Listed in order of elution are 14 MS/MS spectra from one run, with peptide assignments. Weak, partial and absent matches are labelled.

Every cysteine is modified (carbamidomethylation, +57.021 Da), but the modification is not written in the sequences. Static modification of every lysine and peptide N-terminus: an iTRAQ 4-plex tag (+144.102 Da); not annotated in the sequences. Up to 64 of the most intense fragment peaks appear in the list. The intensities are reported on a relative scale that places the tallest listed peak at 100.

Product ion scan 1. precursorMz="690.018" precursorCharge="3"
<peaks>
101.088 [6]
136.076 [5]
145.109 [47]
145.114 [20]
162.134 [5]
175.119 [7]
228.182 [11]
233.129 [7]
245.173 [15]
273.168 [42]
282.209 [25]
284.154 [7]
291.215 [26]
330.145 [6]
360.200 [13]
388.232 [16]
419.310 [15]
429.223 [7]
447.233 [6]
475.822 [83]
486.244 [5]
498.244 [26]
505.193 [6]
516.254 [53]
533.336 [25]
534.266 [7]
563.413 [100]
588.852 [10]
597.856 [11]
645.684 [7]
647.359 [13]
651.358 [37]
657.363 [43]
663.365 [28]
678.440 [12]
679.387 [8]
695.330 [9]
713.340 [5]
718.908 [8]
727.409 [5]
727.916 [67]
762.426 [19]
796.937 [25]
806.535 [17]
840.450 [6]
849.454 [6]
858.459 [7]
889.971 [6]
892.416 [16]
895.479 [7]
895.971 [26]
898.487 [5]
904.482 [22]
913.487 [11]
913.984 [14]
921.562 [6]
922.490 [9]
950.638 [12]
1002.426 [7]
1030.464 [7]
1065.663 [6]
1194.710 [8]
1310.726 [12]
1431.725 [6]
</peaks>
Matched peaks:
- y1 +K, 291.215
- y2 +K, 563.413
- y2^2, 282.209
- y3 +D, 678.440
- y4 +K, 950.638
- y4^2, 475.822
- y5 +D, 1065.663
- y5^2, 533.336
- y6 +E, 1194.710
- y6^2, 597.856
- y7^2 +Y, 679.387
- y8^2 +P, 727.916
- b1 +Q, 273.168
- b2 +S, 360.200
- b3 +S, 447.233
- y6-H2O^2, 588.852
- y8-H2O^2, 718.908
- y9-H3PO4^2, 762.426
- y11-H3PO4^2, 849.454
- b3-H2O, 429.223
- b4-H3PO4, 516.254
- a1, 245.173
- prec-H3PO4^3, 657.363
- internal-DK, 388.232
- internal-PYED, 505.193
- internal-PYEDKD, 892.416
- immonium Y, 136.076
- tag ion, 145.109
ID: QSSS(ph)PYEDKDKK - 0.99
Mods: phosphorylation on S4

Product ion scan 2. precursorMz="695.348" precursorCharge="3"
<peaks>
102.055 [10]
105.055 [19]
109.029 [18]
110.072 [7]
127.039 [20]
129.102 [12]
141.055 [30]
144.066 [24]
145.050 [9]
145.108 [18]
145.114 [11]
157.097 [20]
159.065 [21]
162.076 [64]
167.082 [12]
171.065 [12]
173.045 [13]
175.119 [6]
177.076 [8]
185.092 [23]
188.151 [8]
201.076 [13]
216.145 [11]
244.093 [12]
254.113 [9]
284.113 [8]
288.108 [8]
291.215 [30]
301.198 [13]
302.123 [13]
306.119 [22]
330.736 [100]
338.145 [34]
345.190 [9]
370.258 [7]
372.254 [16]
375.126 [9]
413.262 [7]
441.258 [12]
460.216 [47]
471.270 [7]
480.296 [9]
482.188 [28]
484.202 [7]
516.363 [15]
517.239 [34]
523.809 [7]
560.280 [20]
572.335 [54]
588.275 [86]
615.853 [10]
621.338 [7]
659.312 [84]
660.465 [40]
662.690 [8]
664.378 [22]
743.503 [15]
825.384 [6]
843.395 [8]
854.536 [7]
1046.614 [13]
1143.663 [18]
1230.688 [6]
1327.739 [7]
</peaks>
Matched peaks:
- y1 +K, 291.215
- y3 +PK, 660.465
- y3^2, 330.736
- b1 +A, 216.145
- b2 +E, 345.190
- b3 +D, 460.216
- b4 +G, 517.239
- b5 +A, 588.275
- b6 +A, 659.312
- b8 +PS, 843.395
- y4-H3PO4, 743.503
- y4-H3PO4^2, 372.254
- y6-H3PO4^2, 480.296
- y7-H3PO4, 1046.614
- y7-H3PO4^2, 523.809
- y8-H3PO4, 1143.663
- y8-H3PO4^2, 572.335
- y9-H3PO4, 1230.688
- y9-H3PO4^2, 615.853
- y10-H3PO4, 1327.739
- y10-H3PO4^2, 664.378
- b8-H2O, 825.384
- a1, 188.151
- a5, 560.280
- prec-H3PO4^3, 662.690
- internal-PS-CO, 157.097
- internal-PS-H2O, 167.082
- internal-PS, 185.092
- internal-DGA, 244.093
- internal-PK, 370.258
- immonium E, 102.055
- tag ion, 145.108
ID: AEDGAAPSPSSET(ph)PKK - 0.98
Mods: phosphorylation on T13

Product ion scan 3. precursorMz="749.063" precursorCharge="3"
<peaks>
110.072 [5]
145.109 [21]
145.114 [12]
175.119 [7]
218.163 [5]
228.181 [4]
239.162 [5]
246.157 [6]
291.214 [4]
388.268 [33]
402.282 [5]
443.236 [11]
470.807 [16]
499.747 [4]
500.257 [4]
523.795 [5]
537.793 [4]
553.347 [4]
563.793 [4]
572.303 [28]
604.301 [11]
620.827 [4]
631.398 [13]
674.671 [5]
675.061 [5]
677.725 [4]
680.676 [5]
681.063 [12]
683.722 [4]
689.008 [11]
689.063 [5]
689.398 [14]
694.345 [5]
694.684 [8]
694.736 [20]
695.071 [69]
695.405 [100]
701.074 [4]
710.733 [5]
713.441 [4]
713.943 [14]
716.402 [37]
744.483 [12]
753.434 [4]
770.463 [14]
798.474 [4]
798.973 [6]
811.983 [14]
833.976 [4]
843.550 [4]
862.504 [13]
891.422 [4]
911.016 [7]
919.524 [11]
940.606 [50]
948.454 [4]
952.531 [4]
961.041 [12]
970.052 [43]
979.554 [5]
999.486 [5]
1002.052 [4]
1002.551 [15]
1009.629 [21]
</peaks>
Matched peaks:
- y1 +K, 291.214
- y2 +P, 388.268
- y4 +SR, 631.398
- y5 +I, 744.483
- y6 +V, 843.550
- y7 +P, 940.606
- y7^2, 470.807
- b1 +T, 246.157
- y8-H3PO4, 1009.629
- y11-H3PO4^2, 713.441
- y11-H2O^2, 753.434
- y12-H3PO4^2, 770.463
- b3-H2O, 443.236
- b9-H3PO4^2, 604.301
- a1, 218.163
- prec-H3PO4^3, 716.402
- internal-PVISR, 553.347
- tag ion, 145.109
ID: TNTM(ox)NGSKS(ph)PVISRPK - 0.98
Mods: oxidation on M4 and phosphorylation on S9

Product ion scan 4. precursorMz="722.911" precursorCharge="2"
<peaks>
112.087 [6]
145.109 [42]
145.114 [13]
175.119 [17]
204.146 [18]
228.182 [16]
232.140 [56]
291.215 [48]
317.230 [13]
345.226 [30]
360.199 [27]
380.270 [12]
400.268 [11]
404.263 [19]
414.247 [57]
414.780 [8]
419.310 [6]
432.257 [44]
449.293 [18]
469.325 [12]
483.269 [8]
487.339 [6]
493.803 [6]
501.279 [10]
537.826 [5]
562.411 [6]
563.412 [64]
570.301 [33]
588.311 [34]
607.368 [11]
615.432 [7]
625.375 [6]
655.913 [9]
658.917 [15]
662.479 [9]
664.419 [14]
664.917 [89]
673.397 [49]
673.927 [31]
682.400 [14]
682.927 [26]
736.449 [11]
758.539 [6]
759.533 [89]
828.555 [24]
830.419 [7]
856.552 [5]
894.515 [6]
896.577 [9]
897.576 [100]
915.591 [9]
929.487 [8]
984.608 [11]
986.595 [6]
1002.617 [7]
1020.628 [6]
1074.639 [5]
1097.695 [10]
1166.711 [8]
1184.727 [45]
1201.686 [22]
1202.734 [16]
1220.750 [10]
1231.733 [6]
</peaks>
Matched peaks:
- y1 +K, 291.215
- y2 +K, 563.412
- y3 +V, 662.479
- y4 +P, 759.533
- y4^2, 380.270
- b1 +S, 232.140
- b2 +L, 345.226
- b3 +S, 432.257
- y5-H3PO4, 828.555
- y5-H3PO4^2, 414.780
- y6-H3PO4, 915.591
- y7-H3PO4, 1002.617
- b3-H2O, 414.247
- b4-H2O, 501.279
- b5-H3PO4, 588.311
- a1, 204.146
- a2, 317.230
- a3, 404.263
- prec-H3PO4^2, 673.927
- internal-PVK, 469.325
- tag ion, 145.109
ID: SLSSS(ph)PVKK - 0.98
Mods: phosphorylation on S5

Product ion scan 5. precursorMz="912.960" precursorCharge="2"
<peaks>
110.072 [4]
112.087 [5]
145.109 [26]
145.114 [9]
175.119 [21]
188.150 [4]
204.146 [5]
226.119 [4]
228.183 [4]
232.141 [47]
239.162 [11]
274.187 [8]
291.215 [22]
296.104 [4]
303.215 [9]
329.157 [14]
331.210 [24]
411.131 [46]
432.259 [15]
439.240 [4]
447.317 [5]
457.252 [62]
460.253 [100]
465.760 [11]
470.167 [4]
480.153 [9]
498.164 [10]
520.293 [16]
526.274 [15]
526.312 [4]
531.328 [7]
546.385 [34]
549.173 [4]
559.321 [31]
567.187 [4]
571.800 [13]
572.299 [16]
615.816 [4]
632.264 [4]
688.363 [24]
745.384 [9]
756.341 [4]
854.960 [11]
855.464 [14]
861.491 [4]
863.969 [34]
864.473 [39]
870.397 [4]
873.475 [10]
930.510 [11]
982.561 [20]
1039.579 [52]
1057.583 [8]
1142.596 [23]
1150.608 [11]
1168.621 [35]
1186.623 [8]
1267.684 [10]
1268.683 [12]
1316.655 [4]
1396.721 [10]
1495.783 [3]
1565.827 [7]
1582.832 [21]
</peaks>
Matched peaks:
- y1 +R, 175.119
- y4 +PQG, 457.252
- b1 +S, 232.141
- b2 +V, 331.210
- b3 +E, 460.253
- b4 +V, 559.321
- b5 +E, 688.363
- b6 +G, 745.384
- y4-H2O, 439.240
- y5-H3PO4, 526.274
- y8-H3PO4, 982.561
- y9-H3PO4, 1039.579
- y9-H3PO4^2, 520.293
- y10-H3PO4, 1168.621
- y11-H3PO4, 1267.684
- y12-H3PO4, 1396.721
- a1, 204.146
- a2, 303.215
- a3, 432.259
- a4, 531.328
- prec-H3PO4^2, 863.969
- internal-PQ, 226.119
- immonium R-NH3, 112.087
- tag ion, 145.109
- prec-H3PO4^2+i, 864.473
- y11-H3PO4+i, 1268.683
ID: SVEVEGPSKS(ph)PQGR - 0.98
Mods: phosphorylation on S10

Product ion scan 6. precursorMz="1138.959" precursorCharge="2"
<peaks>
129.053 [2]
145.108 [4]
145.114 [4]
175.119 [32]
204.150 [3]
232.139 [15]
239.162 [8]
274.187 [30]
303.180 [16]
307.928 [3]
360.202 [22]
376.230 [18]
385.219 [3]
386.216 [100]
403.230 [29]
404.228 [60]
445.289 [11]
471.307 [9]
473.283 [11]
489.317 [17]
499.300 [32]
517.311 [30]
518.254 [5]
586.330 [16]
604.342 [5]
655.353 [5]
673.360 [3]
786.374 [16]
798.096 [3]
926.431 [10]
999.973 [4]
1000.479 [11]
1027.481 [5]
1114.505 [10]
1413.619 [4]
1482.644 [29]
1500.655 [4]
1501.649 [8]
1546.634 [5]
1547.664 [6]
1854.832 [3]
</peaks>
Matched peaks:
- y1 +R, 175.119
- y2 +V, 274.187
- y3 +E, 403.230
- y4 +D, 518.254
- b1 +S, 232.139
- b2 +A, 303.180
- b3 +T, 404.228
- b4 +L, 517.311
- b5 +S, 604.342
- y3-H2O, 385.219
- y7-CH4SO, 786.374
- b3-H2O, 386.216
- b4-H2O, 499.300
- b5-H2O, 586.330
- b6-H3PO4, 673.360
- a3, 376.230
- a4, 489.317
- tag ion, 145.108
ID: SATLSS(ph)TES(ph)TASGM(ox)QDEVR - 0.20; else SATLSS(ph)TESTAS(ph)GM(ox)QDEVR - 0.20; else SATLSS(ph)TEST(ph)ASGM(ox)QDEVR - 0.10; else SATLSS(ph)T(ph)ESTASGM(ox)QDEVR - 0.10
Positional isomers that this scan does not fully resolve.

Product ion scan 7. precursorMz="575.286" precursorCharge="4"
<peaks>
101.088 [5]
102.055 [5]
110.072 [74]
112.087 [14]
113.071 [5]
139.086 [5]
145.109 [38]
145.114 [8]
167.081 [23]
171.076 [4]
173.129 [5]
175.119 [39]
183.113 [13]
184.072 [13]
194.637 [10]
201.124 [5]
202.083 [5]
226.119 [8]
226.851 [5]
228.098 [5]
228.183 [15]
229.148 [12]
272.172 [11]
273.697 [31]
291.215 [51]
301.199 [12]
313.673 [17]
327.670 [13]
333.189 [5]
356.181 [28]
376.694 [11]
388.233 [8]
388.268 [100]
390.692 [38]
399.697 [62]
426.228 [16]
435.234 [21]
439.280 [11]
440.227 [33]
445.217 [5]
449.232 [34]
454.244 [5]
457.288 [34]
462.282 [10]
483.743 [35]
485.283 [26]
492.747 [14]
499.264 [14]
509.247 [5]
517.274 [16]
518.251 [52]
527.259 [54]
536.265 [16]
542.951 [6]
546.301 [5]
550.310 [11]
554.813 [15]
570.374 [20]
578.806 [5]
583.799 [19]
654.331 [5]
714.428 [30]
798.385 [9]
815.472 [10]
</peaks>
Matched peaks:
- y1 +K, 291.215
- y2 +P, 388.268
- y2^2, 194.637
- b2 +ST, 333.189
- b4 +PS, 517.274
- b5 +H, 654.331
- b5^2, 327.670
- b6^2 +G, 356.181
- b7 +S, 798.385
- b7^2, 399.697
- b8^2 +V, 449.232
- b9^2 +S, 492.747
- b10^2 +S, 536.265
- y3-H3PO4, 457.288
- y3-H3PO4^2, 229.148
- y4-H3PO4, 570.374
- y6-H3PO4, 714.428
- y7-H3PO4, 815.472
- b4-H2O, 499.264
- b7-H2O^2, 390.692
- b8-H2O^2, 440.227
- b9-H2O^2, 483.743
- b10-H2O^2, 527.259
- b11-H2O^2, 583.799
- internal-SL-CO, 173.129
- internal-SL-H2O, 183.113
- internal-NS-H2O, 184.072
- internal-SL, 201.124
- internal-NS, 202.083
- immonium H, 110.072
- tag ion, 145.109
ID: STPSHGSVSSLNSTGSLS(ph)PK - 0.99
Mods: phosphorylation on S18

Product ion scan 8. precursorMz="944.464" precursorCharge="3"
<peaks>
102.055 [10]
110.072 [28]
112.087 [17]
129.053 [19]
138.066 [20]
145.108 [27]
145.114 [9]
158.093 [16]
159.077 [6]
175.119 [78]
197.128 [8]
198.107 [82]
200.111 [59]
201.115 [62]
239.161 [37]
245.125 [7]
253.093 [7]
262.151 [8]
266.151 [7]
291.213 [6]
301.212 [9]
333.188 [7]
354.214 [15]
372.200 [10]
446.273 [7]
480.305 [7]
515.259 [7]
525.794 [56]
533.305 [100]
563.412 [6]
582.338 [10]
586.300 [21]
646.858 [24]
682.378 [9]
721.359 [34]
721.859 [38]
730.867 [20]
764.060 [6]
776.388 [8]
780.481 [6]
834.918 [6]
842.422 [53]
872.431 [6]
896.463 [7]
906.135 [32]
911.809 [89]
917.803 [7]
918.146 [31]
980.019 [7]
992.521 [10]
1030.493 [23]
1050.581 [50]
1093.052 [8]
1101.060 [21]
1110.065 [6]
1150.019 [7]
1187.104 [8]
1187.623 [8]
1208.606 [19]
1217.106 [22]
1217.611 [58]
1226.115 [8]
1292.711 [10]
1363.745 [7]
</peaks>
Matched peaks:
- y1 +R, 175.119
- y2 +S, 262.151
- y3 +A, 333.188
- y4 +L, 446.273
- y5 +S, 533.305
- y7 +QD, 776.388
- b1 +R, 301.212
- b8, 1050.581
- b8^2, 525.794
- b9^2 +L, 582.338
- b10 +E, 1292.711
- b10^2, 646.858
- b11 +A, 1363.745
- b11^2, 682.378
- y1-NH3, 158.093
- y2-NH3, 245.125
- y10-H3PO4, 1030.493
- y14-H3PO4^2, 721.359
- y16-H3PO4^2, 842.422
- y23-H3PO4^2, 1217.106
- b3-NH3, 480.305
- b6-H2O, 780.481
- b19-H3PO4^2, 1101.060
- prec-H3PO4^3, 911.809
- internal-AS, 159.077
- internal-PV, 197.128
- internal-HD, 253.093
- immonium E, 102.055
- immonium H, 110.072
- immonium R-NH3, 112.087
- tag ion, 145.108
- y14-H3PO4^2+i, 721.859
- y23-H3PO4^2+i, 1217.611
ID: RPVVTTHDLEAPSRANS(ph)QDSLASR - 0.80; else RPVVTTHDLEAPS(ph)RANSQDSLASR - 0.10
Positional isomers that this scan does not fully resolve.

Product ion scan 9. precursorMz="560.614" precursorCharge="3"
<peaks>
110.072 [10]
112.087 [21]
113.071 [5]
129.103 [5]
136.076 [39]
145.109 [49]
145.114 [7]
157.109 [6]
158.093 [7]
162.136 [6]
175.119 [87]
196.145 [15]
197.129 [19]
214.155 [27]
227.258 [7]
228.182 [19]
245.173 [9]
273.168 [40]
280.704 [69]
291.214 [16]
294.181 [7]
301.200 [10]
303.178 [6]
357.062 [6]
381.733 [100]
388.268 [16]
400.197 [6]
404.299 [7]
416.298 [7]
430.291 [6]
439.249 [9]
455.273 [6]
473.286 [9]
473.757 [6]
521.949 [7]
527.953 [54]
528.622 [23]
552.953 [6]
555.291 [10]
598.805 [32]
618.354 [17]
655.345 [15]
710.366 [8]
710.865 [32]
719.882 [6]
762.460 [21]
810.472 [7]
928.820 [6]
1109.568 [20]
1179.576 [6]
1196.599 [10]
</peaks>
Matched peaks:
- y1 +R, 175.119
- y3^2 +LK, 280.704
- y5 +SD, 762.460
- y5^2, 381.733
- y6^2 +D, 439.249
- b1 +Q, 273.168
- b3 +LS, 473.286
- y1-H2O, 157.109
- y1-NH3, 158.093
- y2-NH3, 430.291
- y7-H3PO4^2, 473.757
- y8-H3PO4, 1109.568
- y8-H3PO4^2, 555.291
- y9-H3PO4, 1196.599
- y9-H3PO4^2, 598.805
- y10-H3PO4^2, 655.345
- b3-H2O, 455.273
- a1, 245.173
- prec-H3PO4^3, 527.953
- immonium R-NH3, 112.087
- immonium Y, 136.076
- tag ion, 145.109
ID: QLSYS(ph)DSDLKR - 0.99
Mods: phosphorylation on S5

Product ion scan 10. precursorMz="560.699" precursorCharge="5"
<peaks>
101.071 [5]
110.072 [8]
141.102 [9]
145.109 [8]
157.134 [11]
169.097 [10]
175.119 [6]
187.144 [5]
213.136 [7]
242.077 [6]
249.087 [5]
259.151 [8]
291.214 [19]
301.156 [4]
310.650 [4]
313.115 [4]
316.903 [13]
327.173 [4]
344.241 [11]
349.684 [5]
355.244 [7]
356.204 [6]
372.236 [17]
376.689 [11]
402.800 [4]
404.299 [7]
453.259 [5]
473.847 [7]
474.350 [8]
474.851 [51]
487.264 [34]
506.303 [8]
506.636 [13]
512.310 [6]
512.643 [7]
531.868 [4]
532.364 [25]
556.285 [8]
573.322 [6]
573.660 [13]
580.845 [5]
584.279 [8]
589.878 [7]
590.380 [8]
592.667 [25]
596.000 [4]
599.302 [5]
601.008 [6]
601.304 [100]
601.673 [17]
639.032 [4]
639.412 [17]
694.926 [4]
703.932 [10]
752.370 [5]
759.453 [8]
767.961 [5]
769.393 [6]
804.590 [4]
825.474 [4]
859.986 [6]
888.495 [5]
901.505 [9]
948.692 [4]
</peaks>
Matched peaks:
- y1 +K, 291.214
- y2 +I, 404.299
- y4 +KK, 948.692
- y4^2, 474.851
- y4^3, 316.903
- y5^2 +D, 532.364
- y5^3, 355.244
- y6^2 +D, 589.878
- y7^2 +V, 639.412
- y8^2 +E, 703.932
- y9^2 +Q, 767.961
- y9^3, 512.310
- y10^2 +D, 825.474
- b2 +GG, 259.151
- b3 +I, 372.236
- b4 +D, 487.264
- b5 +N, 601.304
- b7 +PA, 769.393
- y8-H2O^2, 694.926
- y9-NH3^2, 759.453
- y11-H3PO4^2, 859.986
- b5-NH3, 584.279
- b7-NH3, 752.370
- a3, 344.241
- internal-PA-CO, 141.102
- internal-PA, 169.097
- immonium Q, 101.071
- tag ion, 145.109
- y9^3+i, 512.643
- y6^2+i, 590.380
ID: GGIDNPAITS(ph)DQEVDDKKIK - 0.85; else GGIDNPAIT(ph)SDQEVDDKKIK - 0.10
Positional isomers that this scan does not fully resolve.
Mods: phosphorylation on S10

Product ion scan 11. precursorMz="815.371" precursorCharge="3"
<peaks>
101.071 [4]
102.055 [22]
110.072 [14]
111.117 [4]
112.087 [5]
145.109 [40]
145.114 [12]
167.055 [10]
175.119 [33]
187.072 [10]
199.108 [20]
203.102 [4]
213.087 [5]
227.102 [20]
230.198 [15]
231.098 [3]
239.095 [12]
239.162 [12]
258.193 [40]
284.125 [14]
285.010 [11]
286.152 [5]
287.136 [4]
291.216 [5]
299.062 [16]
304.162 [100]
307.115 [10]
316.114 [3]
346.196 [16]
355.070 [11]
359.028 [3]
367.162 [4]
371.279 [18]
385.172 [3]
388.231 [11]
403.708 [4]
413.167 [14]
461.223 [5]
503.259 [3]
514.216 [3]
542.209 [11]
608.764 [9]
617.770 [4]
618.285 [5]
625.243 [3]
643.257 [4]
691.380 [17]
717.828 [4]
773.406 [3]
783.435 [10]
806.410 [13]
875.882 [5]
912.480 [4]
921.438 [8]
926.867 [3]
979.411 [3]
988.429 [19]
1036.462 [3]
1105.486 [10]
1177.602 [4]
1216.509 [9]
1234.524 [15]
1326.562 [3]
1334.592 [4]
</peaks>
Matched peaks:
- y1 +R, 175.119
- y2 +E, 304.162
- y4 +KD, 691.380
- y4^2, 346.196
- y5 +D, 806.410
- y5^2, 403.708
- y6 +D, 921.438
- y6^2, 461.223
- y7 +D, 1036.462
- b1 +L, 258.193
- b2 +L, 371.279
- b6, 783.435
- b7 +E, 912.480
- y2-H2O, 286.152
- y2-NH3, 287.136
- y8-H3PO4, 1105.486
- y9-H3PO4, 1234.524
- y9-H3PO4^2, 617.770
- y11-H3PO4^2, 717.828
- y16-H3PO4^2, 988.429
- a1, 230.198
- internal-EG, 187.072
- internal-PE-CO, 199.108
- internal-ET-CO, 203.102
- internal-ET-H2O, 213.087
- internal-PE, 227.102
- internal-ET, 231.098
- internal-PEG, 284.125
- internal-EGE, 316.114
- internal-DK, 388.231
- internal-PEGE, 413.167
- internal-DDK, 503.259
- internal-PEGEE, 542.209
- internal-DDDK, 618.285
- internal-PEGEET, 643.257
- immonium E, 102.055
- immonium R-NH3, 112.087
- tag ion, 145.109
ID: LLPEGEETVES(ph)DDDKDER - 0.98
Mods: phosphorylation on S11

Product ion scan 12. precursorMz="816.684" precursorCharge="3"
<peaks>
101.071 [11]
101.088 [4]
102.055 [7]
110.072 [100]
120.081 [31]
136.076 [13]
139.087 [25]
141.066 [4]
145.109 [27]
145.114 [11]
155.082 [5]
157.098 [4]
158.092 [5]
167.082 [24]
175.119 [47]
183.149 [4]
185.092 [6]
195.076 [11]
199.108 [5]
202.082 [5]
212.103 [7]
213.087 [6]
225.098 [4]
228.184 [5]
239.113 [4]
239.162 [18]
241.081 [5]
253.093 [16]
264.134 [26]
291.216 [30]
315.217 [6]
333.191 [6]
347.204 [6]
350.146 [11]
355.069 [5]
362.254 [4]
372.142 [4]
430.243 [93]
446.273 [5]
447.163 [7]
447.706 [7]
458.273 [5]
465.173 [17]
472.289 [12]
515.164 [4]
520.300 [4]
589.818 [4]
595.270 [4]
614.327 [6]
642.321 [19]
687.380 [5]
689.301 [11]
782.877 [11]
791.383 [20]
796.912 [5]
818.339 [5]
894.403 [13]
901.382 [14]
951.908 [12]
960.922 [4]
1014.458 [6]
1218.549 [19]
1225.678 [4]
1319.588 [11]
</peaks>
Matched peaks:
- y1 +R, 175.119
- y3 +AT, 347.204
- y4 +V, 446.273
- y5 +Y(ph), 689.301
- y6 +E, 818.339
- b2 +VA, 315.217
- b3 +D, 430.243
- b5 +PD, 642.321
- b7 +HD, 894.403
- b7^2, 447.706
- b10^2 +HTG, 595.270
- y1-NH3, 158.092
- y7-H3PO4, 901.382
- y8-H3PO4, 1014.458
- y10-H3PO4, 1218.549
- y11-H3PO4, 1319.588
- y16-H3PO4^2, 960.922
- a5, 614.327
- internal-DP-CO, 185.092
- internal-DP, 213.087
- internal-DH-CO, 225.098
- internal-HT, 239.113
- internal-DH, 253.093
- internal-PDH, 350.146
- internal-DPDH, 465.173
- immonium E, 102.055
- immonium H, 110.072
- immonium F, 120.081
- immonium Y, 136.076
- tag ion, 145.109
ID: VADPDHDHTGFLT(ph)EY(ph)VATR - 0.99
Mods: phosphorylation on T13 and phosphorylation on Y15

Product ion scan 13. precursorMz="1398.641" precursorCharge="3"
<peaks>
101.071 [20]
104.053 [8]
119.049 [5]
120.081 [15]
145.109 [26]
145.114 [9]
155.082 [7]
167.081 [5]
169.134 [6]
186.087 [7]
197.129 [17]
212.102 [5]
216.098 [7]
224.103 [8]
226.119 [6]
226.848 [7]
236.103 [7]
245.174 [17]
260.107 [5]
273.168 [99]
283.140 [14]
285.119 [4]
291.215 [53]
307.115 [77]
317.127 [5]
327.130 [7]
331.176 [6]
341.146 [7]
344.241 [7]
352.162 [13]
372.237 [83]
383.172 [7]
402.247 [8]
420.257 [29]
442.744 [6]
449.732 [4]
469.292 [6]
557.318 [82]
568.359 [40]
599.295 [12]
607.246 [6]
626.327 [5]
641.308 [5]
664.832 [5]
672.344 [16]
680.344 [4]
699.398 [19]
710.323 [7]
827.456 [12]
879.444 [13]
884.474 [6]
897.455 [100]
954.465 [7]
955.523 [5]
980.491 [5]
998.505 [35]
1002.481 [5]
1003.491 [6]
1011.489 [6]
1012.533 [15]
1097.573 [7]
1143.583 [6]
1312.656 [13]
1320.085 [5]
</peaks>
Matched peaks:
- y1 +K, 291.215
- y2 +E, 420.257
- y3 +H, 557.318
- y4 +D, 672.344
- y6 +PQ, 897.455
- y7 +T, 998.505
- y8 +V, 1097.573
- y10 +SQ, 1312.656
- b1 +Q, 273.168
- b2 +V, 372.237
- b3 +P, 469.292
- b4 +V, 568.359
- b5 +M, 699.398
- b6 +Q, 827.456
- b7 +G, 884.474
- b8 +A, 955.523
- b9 +G, 1012.533
- b10 +M, 1143.583
- y2-H2O, 402.247
- y6-H2O, 879.444
- y7-H2O, 980.491
- y18-H3PO4^2, 1011.489
- a1, 245.174
- a2, 344.241
- internal-PG, 155.082
- internal-VP-CO, 169.134
- internal-QG, 186.087
- internal-VP, 197.129
- internal-PGG, 212.102
- internal-SQ, 216.098
- internal-QP, 226.119
- internal-MQ, 260.107
- internal-QPG, 283.140
- internal-MQG, 317.127
- internal-PQD, 341.146
- internal-PQDHE, 607.246
- immonium Q, 101.071
- immonium M, 104.053
- immonium F, 120.081
- tag ion, 145.109
ID: QVPVMQGAGMQGASMQGGSQPGGFS(ph)PGQSQVTPQDHEK - 0.70; else QVPVMQGAGMQGAS(ph)MQGGSQPGGFSPGQSQVTPQDHEK - 0.15; else QVPVMQGAGMQGASMQGGS(ph)QPGGFSPGQSQVTPQDHEK - 0.10
Positional isomers that this scan does not fully resolve.

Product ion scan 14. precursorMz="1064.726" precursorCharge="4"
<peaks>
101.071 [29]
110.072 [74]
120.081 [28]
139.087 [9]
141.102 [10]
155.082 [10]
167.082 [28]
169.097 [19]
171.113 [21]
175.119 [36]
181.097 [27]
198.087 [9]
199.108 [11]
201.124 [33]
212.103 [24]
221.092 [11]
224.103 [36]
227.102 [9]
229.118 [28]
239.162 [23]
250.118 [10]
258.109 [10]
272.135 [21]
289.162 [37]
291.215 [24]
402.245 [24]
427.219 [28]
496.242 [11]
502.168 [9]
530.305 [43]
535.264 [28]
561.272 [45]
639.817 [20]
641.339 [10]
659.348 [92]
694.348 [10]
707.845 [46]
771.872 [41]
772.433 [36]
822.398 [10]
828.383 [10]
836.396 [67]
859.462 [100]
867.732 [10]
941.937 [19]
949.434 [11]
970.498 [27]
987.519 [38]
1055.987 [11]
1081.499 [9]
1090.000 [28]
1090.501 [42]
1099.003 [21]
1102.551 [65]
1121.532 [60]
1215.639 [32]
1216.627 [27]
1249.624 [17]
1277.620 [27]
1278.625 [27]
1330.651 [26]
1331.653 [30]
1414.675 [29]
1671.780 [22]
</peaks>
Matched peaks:
- y1 +R, 175.119
- y2 +N, 289.162
- y3 +L, 402.245
- y4 +Q, 530.305
- y5 +E, 659.348
- y6 +I, 772.433
- y7 +S, 859.462
- y8 +Q, 987.519
- y9 +D, 1102.551
- y10 +I, 1215.639
- y11 +D, 1330.651
- b3 +FQD, 535.264
- y2-NH3, 272.135
- y5-H2O, 641.339
- y8-NH3, 970.498
- internal-PG, 155.082
- internal-PT-CO, 171.113
- internal-PT-H2O, 181.097
- internal-PT, 199.108
- internal-VT, 201.124
- internal-PN, 212.103
- internal-EP, 227.102
- internal-LD, 229.118
- internal-QE, 258.109
- internal-PTLD, 427.219
- immonium Q, 101.071
- immonium H, 110.072
- immonium F, 120.081
- y11+i, 1331.653
ID: FQDDRVTNGVHQEPNTGSS(ph)PGS(ph)PTLDIDQSIEQLNR - 0.25; else FQDDRVTNGVHQEPNTGS(ph)S(ph)PGSPTLDIDQSIEQLNR - 0.10; else FQDDRVT(ph)NGVHQEPNTGSS(ph)PGSPTLDIDQSIEQLNR - 0.05; else FQDDRVTNGVHQEPNTGS(ph)SPGS(ph)PTLDIDQSIEQLNR - 0.05
Positional isomers that this scan does not fully resolve.

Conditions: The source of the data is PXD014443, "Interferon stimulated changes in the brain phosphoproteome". Organism of origin: Mus musculus. The study asks how type I interferon (IFN-α) changes protein phosphorylation in the brain. Primary mouse microglia and astrocytes were treated with IFN-α for 0, 5, 15 and 30 min, and cerebella of transgenic GIFN39 mice with brain-targeted IFN-α production were compared with wild-type mice. Conditions were multiplexed with isobaric labels, and peptides were split into phospho-enriched and non-phosphorylated populations with HILIC fractionation. Experimental condition: material: primary astrocytes; extract: singly phosphorylated peptides; fraction: 2. Protein cleavage by trypsin. Tandem mass spectra were obtained on Q Exactive.